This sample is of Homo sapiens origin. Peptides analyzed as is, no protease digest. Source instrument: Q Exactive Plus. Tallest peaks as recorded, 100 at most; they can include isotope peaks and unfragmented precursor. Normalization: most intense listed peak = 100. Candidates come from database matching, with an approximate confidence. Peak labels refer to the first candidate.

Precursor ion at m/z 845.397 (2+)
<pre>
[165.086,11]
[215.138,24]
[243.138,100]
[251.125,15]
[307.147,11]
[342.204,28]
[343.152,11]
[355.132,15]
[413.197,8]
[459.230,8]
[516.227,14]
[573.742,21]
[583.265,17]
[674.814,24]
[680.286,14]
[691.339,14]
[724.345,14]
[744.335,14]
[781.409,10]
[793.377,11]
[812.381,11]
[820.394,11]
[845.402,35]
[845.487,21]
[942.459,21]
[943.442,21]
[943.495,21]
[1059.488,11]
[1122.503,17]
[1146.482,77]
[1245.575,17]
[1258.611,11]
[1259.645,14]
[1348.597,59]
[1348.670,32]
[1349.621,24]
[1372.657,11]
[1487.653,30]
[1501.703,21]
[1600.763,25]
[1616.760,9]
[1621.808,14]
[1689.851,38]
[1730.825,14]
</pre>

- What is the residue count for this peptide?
  15 residues.

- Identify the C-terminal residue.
  Residue: alanine (A).

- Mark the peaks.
  y10 1122.50, y12 +PE 1348.60, y12²⁺ 674.81, y13²⁺ +V 724.35, b2 +LE 243.14, b3 +V 342.20, b7 781.41, b11 1258.61, b12 +N 1372.66, b13 +D 1487.65, b13²⁺ 744.34, b14 +I 1600.76, a2 215.14

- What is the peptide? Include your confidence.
  LEVPEGRTNFDNDIA 90%

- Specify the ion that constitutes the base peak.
  m/z 243.138 is labelled b2, which refers to the first 2 residues (LE), charge 1+.

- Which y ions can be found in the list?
  y10, y12 and y13.